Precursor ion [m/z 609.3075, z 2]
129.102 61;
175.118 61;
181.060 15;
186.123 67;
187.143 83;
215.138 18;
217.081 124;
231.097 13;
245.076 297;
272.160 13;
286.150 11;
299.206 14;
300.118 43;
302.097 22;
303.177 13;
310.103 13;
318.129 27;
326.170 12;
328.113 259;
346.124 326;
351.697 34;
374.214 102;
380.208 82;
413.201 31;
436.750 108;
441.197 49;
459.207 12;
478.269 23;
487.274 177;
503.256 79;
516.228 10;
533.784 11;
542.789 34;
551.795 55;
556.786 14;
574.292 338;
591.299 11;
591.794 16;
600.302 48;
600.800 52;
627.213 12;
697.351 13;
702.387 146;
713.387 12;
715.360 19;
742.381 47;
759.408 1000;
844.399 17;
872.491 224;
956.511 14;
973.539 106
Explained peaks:
m/z 175.118: y1 +R
m/z 303.177: y2 +Q
m/z 374.214: y3 +A
m/z 503.256: y4 +E
m/z 574.292: y5 +A
m/z 702.387: y6 +K
m/z 351.697: y6^2+
m/z 759.408: y7 +G
m/z 380.208: y7^2+
m/z 872.491: y8 +I
m/z 436.750: y8^2+
m/z 973.539: y9 +T
m/z 487.274: y9^2+
m/z 551.795: y10^2+ +E
m/z 245.076: b2 +DE
m/z 346.124: b3 +T
m/z 459.207: b4 +I
m/z 516.228: b5 +G
m/z 715.360: b7 +KA
m/z 844.399: b8 +E
m/z 286.150: y2-17
m/z 742.381: y7-17
m/z 956.511: y9-17
m/z 478.269: y9-18^2+
m/z 542.789: y10-18^2+
m/z 328.113: b3-18
m/z 441.197: b4-18
m/z 697.351: b7-18
m/z 217.081: a2
m/z 318.129: a3
m/z 600.302: precursor-18^2+
m/z 600.800: precursor-17^2+
m/z 186.123: int. GK
m/z 187.143: int. TI-28
m/z 215.138: int. TI
m/z 231.097: int. ET
m/z 272.160: int. TIG
m/z 299.206: int. IGK
Rank 1: DETIGKAEAQR
Est. probability: 0.99
Other possibilities: none
Formula: C49H84N16O20
Theoretical neutral mass: 1216.6048 Da
Precursor error: -3.6 ppm
Intensity explained: 94%
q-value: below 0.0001
Organism: Flavobacterium johnsoniae
Order taken from the database: none

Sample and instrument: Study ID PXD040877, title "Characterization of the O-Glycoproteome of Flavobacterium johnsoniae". Derived from Flavobacterium johnsoniae UW101. Conditions of this sample: strain: UW101; extract: SDS-PAGE gel bands, trypsin digest. For digestion, trypsin was used. For these measurements the instrument was Orbitrap Fusion Lumos.